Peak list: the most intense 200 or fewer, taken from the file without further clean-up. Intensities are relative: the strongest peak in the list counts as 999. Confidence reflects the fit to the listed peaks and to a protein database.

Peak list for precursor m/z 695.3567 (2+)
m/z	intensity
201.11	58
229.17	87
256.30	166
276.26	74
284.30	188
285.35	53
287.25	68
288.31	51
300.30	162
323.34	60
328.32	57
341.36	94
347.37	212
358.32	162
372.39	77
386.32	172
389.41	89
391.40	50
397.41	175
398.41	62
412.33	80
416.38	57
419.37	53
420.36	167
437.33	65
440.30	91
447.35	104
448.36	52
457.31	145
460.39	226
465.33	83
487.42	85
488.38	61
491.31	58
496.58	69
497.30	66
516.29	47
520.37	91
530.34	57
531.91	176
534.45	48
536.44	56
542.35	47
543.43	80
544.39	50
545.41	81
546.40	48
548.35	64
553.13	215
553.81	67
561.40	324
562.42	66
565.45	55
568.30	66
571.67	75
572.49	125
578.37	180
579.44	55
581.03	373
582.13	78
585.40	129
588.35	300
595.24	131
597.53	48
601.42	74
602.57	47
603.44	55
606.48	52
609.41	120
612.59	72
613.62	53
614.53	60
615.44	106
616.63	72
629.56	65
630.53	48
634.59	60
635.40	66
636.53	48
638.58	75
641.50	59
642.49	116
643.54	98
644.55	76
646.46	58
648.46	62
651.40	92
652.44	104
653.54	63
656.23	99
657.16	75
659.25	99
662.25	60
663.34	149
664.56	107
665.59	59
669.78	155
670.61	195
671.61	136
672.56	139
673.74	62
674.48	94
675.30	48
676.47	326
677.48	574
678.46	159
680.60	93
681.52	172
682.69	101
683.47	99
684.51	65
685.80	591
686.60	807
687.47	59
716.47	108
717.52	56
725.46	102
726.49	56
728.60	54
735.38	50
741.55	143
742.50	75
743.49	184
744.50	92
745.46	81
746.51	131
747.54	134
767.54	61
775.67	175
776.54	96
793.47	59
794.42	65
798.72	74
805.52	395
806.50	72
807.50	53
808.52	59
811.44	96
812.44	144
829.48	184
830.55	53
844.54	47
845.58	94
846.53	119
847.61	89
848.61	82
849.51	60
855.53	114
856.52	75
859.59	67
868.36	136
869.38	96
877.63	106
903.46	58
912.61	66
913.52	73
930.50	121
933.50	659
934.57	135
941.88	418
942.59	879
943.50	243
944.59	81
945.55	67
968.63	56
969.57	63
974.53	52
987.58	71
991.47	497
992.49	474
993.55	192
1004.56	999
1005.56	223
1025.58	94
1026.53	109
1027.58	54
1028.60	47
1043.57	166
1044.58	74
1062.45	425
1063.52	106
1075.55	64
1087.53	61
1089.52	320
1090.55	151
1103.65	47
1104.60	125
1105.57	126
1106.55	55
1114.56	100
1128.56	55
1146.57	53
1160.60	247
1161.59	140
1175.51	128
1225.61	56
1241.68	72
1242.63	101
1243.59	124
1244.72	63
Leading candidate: GDNVAQLMTLAEK
How sure: confident
Modifications: none
Elemental formula: C58H100N16O21S
Share of listed intensity explained: 25%
Measured neutral mass: 1388.699 Da
Explained peaks: 276.26 -> y2, 287.25 -> b3, 386.32 -> b4, 440.30 -> b5-NH3, 457.31 -> b5, 460.39 -> y4, 543.43 -> y5-H2O or y10-H2O(2+), 561.40 -> y5, 562.42 -> y5 M+1, 568.30 -> b6-NH3, 585.40 -> b6, 609.41 -> y11(2+), 686.60 -> precursor-H2O(2+), 805.52 -> y7, 806.50 -> y7 M+1, 811.44 -> b8-H2O, 812.44 -> b8-NH3, 829.48 -> b8, 830.55 -> b8 M+1, 913.52 -> b9-NH3, 930.50 -> b9, 933.50 -> y8, 934.57 -> y8 M+1, 987.58 -> y9-NH3, 1004.56 -> y9, 1005.56 -> y9 M+1, 1025.58 -> b10-H2O, 1026.53 -> b10-NH3, 1027.58 -> b10-NH3 M+1, 1043.57 -> b10, 1044.58 -> b10 M+1, 1103.65 -> y10, 1114.56 -> b11, 1225.61 -> b12-H2O, 1243.59 -> b12, 1244.72 -> b12 M+1

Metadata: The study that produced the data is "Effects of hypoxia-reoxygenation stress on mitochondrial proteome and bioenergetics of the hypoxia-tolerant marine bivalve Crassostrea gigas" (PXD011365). The sample is from Magallana gigas. Gill mitochondria isolated; total proteins separated by 1D PAGE and in-gel trypsin digested (LTQ Orbitrap Classic), or phosphoproteins enriched with Pro-Q Diamond, short 1D PAGE cleanup, in-gel digestion, StageTips; C18 nanoLC, data-dependent CID MS/MS on LTQ Orbitrap Velos. The proteins had been digested by trypsin. Fragmentation | CID. Expect fragment mass errors of up to 0.5 m/z.